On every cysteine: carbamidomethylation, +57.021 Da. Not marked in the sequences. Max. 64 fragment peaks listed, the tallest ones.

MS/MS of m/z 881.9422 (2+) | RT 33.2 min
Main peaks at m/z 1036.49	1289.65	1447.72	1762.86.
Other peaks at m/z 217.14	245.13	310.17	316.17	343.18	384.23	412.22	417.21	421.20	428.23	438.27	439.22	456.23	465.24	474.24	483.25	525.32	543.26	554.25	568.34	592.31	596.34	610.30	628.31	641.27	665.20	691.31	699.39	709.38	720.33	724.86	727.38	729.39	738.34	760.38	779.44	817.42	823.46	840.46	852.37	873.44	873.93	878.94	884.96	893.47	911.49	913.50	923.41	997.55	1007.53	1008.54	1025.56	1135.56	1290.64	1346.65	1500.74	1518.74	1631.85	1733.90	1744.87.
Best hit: MIATGPGVIANPSDEYK (0.99)
Theoretical neutral mass: 1761.8607 Da
Intensity explained: 85%
Cleavages seen: 14 of 16
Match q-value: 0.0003
Observed mass: 1761.870 Da
Specificity: one end was not made by the enzyme
Order taken from the database: P6-G7, Y16-K17
Annotated peaks:
m/z 217.14: a2
m/z 245.13: b2
m/z 310.17: y2
m/z 316.17: b3
m/z 417.21: b4
m/z 421.20: y3-H2O
m/z 438.27: int PGVIA
m/z 439.22: y3
m/z 456.23: b5-H2O
m/z 474.24: b5
m/z 554.25: y4
m/z 610.30: b7-H2O
m/z 628.31: b7
m/z 641.27: y5
m/z 699.39: a8
m/z 709.38: b8-H2O
m/z 720.33: y6-H2O
m/z 727.38: b8
m/z 738.34: y6
m/z 840.46: b9
m/z 852.37: y7
m/z 873.44: prec-NH3++
m/z 893.47: b10-H2O
m/z 911.49: b10
m/z 923.41: y8
m/z 997.55: a11
m/z 1007.53: b11-H2O
m/z 1008.54: b11-NH3
m/z 1025.56: b11
m/z 1036.49: y9
m/z 1135.56: y10
m/z 1289.65: y12
m/z 1346.65: y13
m/z 1447.72: y14
m/z 1500.74: y15-H2O
m/z 1518.74: y15
m/z 1631.85: y16
m/z 1762.86: prec

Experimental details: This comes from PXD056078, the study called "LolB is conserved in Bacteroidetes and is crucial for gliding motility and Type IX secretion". Sampled organism(s): Flavobacterium johnsoniae. Digested with trypsin. Acquisition instrument: timsTOF Pro.